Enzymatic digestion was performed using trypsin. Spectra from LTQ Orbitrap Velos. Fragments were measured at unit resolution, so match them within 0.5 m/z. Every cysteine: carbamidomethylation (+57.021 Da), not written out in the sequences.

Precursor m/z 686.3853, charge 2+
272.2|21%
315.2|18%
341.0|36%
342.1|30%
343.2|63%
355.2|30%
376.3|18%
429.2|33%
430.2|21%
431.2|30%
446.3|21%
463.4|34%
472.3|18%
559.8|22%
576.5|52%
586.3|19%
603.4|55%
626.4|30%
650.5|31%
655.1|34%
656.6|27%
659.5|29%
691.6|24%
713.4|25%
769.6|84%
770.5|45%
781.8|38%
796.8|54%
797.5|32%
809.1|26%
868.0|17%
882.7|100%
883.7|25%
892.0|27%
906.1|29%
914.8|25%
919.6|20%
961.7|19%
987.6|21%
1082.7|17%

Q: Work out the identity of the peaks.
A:
y2: 272.2
a3: 315.2
b3: 343.2
y4 or b4-H2O: 472.3
b5-NH3: 586.3
b5: 603.4
y7: 769.6
y7+i: 770.5
y8: 882.7
y8+i: 883.7
b9: 987.6
b10-H2O: 1082.7

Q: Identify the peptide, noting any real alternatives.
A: DLNFLSPISLPR (confidence 99%)

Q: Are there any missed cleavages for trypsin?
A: Zero missed sites.

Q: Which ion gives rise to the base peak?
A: The peak at m/z 882.7 comes from y8, that is, the last 8 residues (LSPISLPR), charge 1+.

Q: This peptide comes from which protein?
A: Leucine-rich repeat-containing protein 28 (Lrrc28, Q3TX51), residues 291 to 302.

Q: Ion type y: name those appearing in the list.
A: y2, y7 and y8.